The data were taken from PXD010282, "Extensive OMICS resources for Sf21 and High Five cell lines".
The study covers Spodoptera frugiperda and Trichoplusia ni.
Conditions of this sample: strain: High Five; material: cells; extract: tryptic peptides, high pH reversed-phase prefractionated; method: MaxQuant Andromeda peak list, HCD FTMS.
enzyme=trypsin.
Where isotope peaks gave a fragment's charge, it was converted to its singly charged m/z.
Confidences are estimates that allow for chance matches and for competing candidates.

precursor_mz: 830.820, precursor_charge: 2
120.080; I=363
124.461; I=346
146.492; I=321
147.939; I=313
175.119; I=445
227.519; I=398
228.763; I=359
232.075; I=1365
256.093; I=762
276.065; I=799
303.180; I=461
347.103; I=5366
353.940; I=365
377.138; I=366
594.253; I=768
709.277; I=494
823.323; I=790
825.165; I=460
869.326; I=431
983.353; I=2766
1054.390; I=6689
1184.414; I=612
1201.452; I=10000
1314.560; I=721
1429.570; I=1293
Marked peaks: 175.119 is y1 +R, 303.180 is y2 +Q, 594.253 is y4 +MC(cam), 709.277 is y5 +D, 823.323 is y6 +N, 983.353 is y7 +C(cam), 1054.390 is y8 +A, 1201.452 is y9 +F, 1429.570 is y11 +DI, 232.075 is b2 +AC(cam), 347.103 is b3 +D, 276.065 is C(cam)D internal, 120.080 is imm F
Assignment: AC(cam)DIFAC(cam)NDMC(cam)QR
P(correct): 99%
Modifications: carbamidomethylation on C2, carbamidomethylation on C7 and carbamidomethylation on C11
Formula: C64H101N21O23S4
Calculated monoisotopic mass: 1659.6262 Da
Matched intensity: 85%
Backbone bonds with an ion: 10 of 12
Protein's organism: Trichoplusia ni
Order not fixed by the main ion series: A1-C2, M10-C11